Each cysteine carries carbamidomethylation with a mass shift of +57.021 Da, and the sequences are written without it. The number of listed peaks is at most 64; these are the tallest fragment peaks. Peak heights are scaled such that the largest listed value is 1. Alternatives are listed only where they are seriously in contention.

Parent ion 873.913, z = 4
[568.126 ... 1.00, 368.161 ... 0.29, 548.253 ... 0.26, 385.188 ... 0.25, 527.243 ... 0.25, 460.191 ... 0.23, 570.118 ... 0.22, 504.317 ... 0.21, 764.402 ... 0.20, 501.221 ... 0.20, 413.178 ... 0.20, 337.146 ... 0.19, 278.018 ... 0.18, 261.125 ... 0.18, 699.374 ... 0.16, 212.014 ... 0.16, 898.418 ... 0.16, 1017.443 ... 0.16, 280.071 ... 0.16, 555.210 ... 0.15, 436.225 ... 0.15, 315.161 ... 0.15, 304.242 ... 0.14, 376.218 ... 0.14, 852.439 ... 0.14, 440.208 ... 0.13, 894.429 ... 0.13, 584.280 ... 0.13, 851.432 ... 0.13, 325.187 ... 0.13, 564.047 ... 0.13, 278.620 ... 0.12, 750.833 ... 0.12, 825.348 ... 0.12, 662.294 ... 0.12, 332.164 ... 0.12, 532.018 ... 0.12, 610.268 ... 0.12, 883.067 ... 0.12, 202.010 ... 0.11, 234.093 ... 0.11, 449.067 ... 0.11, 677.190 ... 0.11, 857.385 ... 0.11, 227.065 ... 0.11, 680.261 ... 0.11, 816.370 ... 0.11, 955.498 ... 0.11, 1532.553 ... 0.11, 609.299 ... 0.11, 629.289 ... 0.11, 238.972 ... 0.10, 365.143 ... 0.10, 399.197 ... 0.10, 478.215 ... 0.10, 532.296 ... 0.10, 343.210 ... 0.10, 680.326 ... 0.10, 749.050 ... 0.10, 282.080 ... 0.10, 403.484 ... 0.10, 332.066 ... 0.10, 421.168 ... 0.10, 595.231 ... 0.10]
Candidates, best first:
- QQQYYNNINYQQQLQTPYYYSMEPIFK, uncertain
Annotated peaks:
368.161	b(3)-NH3
385.188	b(3)
504.317	y(4)
548.253	b(4)
662.294	y(10)-NH3++
764.402	y(6)
825.348	b(6)
851.432	y(7)
852.439	y(7) 13C

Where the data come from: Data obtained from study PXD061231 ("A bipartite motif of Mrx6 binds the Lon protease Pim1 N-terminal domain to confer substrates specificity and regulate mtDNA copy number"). Source species: Saccharomyces cerevisiae. Sample conditions: material: mitochondria. enzyme=trypsin. Which instrument? impact II. The peak lists were processed by MaxQuant, which moves fragments of known charge to their 1+ m/z.